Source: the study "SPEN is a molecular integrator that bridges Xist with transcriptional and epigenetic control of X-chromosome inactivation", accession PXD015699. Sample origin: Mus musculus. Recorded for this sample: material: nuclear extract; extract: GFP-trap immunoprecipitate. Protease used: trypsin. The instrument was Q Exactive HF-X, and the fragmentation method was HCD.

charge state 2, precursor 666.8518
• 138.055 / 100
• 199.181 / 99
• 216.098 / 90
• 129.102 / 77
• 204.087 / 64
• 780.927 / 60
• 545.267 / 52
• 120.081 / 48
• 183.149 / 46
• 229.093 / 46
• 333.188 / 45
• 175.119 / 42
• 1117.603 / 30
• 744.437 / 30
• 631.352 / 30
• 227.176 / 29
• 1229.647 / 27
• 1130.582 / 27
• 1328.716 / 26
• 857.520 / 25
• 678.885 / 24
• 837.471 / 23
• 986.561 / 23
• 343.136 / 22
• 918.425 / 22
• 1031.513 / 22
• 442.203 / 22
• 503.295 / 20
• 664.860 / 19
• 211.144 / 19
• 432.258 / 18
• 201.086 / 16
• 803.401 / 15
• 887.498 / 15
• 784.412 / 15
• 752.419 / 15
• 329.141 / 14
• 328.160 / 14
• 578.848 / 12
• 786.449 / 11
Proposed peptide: SQMELLQAGLSR
Confidence in the match: 99%
Other possibilities: none
Modifications: none | Formula: C55H97N17O19S | Error: +1.7 ppm | Cleavages seen: 8 of 11 | Source protein: Chromodomain-helicase-DNA-binding protein 7 (Chd7, A2AJK6) | Protein positions: 2469-2480 | Neutral mass: 1331.689 Da
Matched peaks: 216.098 b2; 175.119 y1; 1117.603 y10; 744.437 y7; 631.352 y6; 857.520 y8; 986.561 y9; 503.295 y5; 432.258 y4